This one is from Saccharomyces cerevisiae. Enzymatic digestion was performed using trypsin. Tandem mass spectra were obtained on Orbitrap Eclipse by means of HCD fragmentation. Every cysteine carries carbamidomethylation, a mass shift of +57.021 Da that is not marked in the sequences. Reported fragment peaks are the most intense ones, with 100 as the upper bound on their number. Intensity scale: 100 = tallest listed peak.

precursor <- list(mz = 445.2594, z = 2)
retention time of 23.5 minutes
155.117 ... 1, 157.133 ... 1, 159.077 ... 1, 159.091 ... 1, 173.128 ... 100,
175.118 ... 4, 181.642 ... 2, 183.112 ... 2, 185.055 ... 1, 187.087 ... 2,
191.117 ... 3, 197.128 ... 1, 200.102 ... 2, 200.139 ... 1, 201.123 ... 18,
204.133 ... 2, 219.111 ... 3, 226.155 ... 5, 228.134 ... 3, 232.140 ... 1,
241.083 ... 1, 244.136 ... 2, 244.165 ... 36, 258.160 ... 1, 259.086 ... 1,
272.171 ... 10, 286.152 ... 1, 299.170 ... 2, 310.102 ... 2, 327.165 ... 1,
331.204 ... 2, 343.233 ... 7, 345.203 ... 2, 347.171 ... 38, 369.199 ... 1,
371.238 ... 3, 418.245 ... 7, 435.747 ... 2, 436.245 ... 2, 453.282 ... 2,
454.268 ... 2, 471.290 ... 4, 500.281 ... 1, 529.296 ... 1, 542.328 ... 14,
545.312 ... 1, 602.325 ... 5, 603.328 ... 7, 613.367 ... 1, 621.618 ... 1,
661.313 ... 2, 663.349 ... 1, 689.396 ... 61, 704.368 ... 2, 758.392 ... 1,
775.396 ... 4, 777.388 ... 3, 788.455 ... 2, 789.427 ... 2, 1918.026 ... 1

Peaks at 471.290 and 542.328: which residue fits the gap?
The spacing comes out at 71.038. That corresponds to alanine (A), residue mass 71.037.

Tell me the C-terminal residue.
Lysine, written K.

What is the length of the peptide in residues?
The peptide has 8 residues.

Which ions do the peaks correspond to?
m/z 244.165: y2 +PK
m/z 343.233: y3 +V
m/z 471.290: y4 +Q
m/z 542.328: y5 +A
m/z 689.396: y6 +F
m/z 345.203: y6++
m/z 201.123: b2 +TV
m/z 226.155: y2-H2O
m/z 453.282: y4-H2O
m/z 454.268: y4-NH3
m/z 183.112: b2-H2O
m/z 173.128: a2
m/z 191.117: FA-CO internal
m/z 197.128: VP internal
m/z 200.102: AQ internal
m/z 200.139: QV-CO internal
m/z 219.111: FA internal
m/z 228.134: QV internal
m/z 299.170: AQV internal
m/z 347.171: FAQ internal

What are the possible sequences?
TVFAQVPK
Chance of being right: 99%

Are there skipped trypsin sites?
Zero missed sites.

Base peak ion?
m/z 173.128 = a2; the first 2 residues (TV), charge 1+, minus CO.